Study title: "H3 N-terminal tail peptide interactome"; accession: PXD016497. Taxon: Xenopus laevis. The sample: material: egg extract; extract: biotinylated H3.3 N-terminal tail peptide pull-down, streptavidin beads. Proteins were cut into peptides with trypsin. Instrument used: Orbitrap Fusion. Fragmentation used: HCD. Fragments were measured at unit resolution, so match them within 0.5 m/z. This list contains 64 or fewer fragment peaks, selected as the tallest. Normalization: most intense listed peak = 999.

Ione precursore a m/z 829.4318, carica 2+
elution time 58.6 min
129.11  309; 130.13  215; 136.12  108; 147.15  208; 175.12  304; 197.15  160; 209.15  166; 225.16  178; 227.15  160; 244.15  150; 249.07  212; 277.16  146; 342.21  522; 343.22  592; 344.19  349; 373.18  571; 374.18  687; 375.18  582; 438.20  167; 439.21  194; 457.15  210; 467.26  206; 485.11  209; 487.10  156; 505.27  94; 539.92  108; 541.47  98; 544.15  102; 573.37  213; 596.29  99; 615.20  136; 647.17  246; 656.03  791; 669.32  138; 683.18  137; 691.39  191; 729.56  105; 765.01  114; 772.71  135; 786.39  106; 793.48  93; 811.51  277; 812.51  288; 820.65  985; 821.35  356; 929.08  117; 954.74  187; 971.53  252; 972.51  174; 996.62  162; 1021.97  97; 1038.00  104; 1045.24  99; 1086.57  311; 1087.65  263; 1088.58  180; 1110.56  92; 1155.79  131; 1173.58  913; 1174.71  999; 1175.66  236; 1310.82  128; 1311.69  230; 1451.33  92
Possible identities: {"EFAHSDLENTLILR": "very strong"}
Mods: none
Chemical formula: C73H116N20O24
Precursor mass error: +1.2 ppm
Cleavages seen: 9 of 13
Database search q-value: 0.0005
Protein's organism: Xenopus laevis
Precursor neutral mass: 1656.849 Da
Peak assignments: 175.12 (y1+), 615.20 (y5+), 729.56 (y6+), 971.53 (y8+), 1086.57 (y9+), 1173.58 (y10+), 1310.82 (y11+), 656.03 (y11++), 691.39 (y12++), 765.01 (y13++), 277.16 (b2+), 485.11 (b4+), 467.26 (b4-H2O+), 669.32 (b6-H2O+), 249.07 (a2+), 457.15 (a4+), 544.15 (a5+ or y9++), 820.65 (parent-H2O++), 821.35 (parent-NH3++), 972.51 (y8+ M+1), 1087.65 (y9+ M+1)